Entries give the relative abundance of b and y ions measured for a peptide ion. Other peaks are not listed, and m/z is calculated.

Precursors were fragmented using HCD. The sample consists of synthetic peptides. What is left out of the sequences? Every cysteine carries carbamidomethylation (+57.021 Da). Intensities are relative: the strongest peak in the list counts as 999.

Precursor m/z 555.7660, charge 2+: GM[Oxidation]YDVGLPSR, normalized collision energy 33
175.119	279	y1
205.064	480	b2
262.151	18	y2
359.204	573	y3
368.127	48	b3
472.288	114	y4
483.154	73	b4
529.309	978	y5
582.223	27	b5
628.378	651	y6
743.405	557	y7
752.328	12	b7
906.468	999	y8

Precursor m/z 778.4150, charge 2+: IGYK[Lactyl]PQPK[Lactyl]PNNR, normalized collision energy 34
171.113	20	b2
175.119	81	y1
334.176	44	b3
399.217	82	y6^2
500.258	136	y4
511.773	49	y8^2
534.292	93	b4
611.831	20	y9^2
797.426	351	y6
925.485	39	y7
1022.538	999	y8
1222.654	30	y9

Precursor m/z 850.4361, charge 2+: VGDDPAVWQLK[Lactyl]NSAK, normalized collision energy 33
147.113	83	y1
157.097	151	b2
218.150	33	y2
272.124	98	b3
305.182	76	y3
387.151	270	b4
419.225	201	y4
484.204	38	b5
523.785	16	y8^2
555.241	247	b6
619.341	248	y5
654.309	146	b7
657.364	142	y11^2
732.425	247	y6
840.389	27	b8
860.484	299	y7
968.447	20	b9
1046.563	999	y8
1081.531	18	b10
1145.631	308	y9
1216.668	171	y10
1281.647	8	b11
1313.721	304	y11
1428.748	21	y12
1600.797	18	y14

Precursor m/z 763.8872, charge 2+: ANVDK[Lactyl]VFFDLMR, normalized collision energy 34
175.119	171	y1
186.087	653	b2
285.156	99	b3
306.159	73	y2
400.183	74	b4
419.243	337	y3
534.270	139	y4
564.299	4	y8^2
600.299	86	b5
611.311	9	b10^2
681.339	280	y5
699.367	29	b6
828.407	999	y6
846.436	5	b7
927.476	677	y7
1127.592	386	y8
1242.619	595	y9
1341.687	148	y10
1352.656	12	b11